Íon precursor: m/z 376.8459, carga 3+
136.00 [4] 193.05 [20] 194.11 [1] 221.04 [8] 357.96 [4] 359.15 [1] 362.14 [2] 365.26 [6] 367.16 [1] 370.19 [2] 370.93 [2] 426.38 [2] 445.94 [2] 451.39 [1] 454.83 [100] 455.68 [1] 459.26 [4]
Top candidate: GYGQYFTHR
P(correct): 0.90
Modified residues: none; Elemental formula: C52H69N15O14; Mass error: +0.9 ppm; Explained intensity: 86%; Bond coverage: 3 of 8; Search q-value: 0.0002; From protein: Peptidase, M24 family (CD630_26130, Q182U6); Residues: 280-288; Precursor neutral mass: 1127.516 Da
Explained peaks:
136.00 [4](immonium Y) 193.05 [20](a2) 194.11 [1](n/a) 221.04 [8](b2) 357.96 [4](y8+++) 359.15 [1](n/a) 362.14 [2](y5++) 365.26 [6](n/a) 367.16 [1](n/a) 370.19 [2](n/a) 370.93 [2](precursor-H2O+++) 426.38 [2](n/a) 445.94 [2](n/a) 451.39 [1](n/a) 454.83 [100](y7++) 455.68 [1](n/a) 459.26 [4](n/a)

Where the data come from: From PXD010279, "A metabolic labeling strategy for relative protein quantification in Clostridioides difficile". Taxonomy: Clostridioides difficile 630. Sample details: strain: 630Δerm; material: cells; extract: cytosolic protein fraction; medium: brain heart infusion (BHI) complex medium; time: late exponential phase; internal standard: 15N-labelled cells grown on 15N-CDCM. Protease for the digest: trypsin. Fragmentation was carried out by CID, with LTQ Orbitrap Velos as the instrument. Fragment m/z values are accurate only to about 0.5.